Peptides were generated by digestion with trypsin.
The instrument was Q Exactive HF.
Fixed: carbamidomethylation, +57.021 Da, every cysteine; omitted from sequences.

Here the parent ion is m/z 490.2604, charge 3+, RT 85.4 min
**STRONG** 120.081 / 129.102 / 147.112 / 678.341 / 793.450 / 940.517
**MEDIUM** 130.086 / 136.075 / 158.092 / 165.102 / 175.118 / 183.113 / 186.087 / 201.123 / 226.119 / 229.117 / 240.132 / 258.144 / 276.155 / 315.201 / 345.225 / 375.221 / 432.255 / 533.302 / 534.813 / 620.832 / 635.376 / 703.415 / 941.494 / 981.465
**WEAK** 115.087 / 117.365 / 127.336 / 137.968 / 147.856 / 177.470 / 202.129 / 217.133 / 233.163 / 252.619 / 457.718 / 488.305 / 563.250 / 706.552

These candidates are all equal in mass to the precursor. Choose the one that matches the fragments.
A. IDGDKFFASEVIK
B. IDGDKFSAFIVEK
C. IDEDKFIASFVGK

Answer: B
How many b and y ions match? 9 for A, 12 for B and 4 for C.

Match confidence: 0.99
Ions assigned: y1 +K at 147.112 | y2 +E at 276.155 | y3 +V at 375.221 | y4 +I at 488.305 | y5 +F at 635.376 | y7 +SA at 793.450 | y8 +F at 940.517 | y9^2+ +K at 534.813 | y11^2+ +GD at 620.832 | y12^2+ +D at 678.341 | b2 +ID at 229.117 | b9 at 981.465 | y1-H2O at 129.102 | y1-NH3 at 130.086 | a2 at 201.123 | a3 at 258.144 | imm(F) at 120.081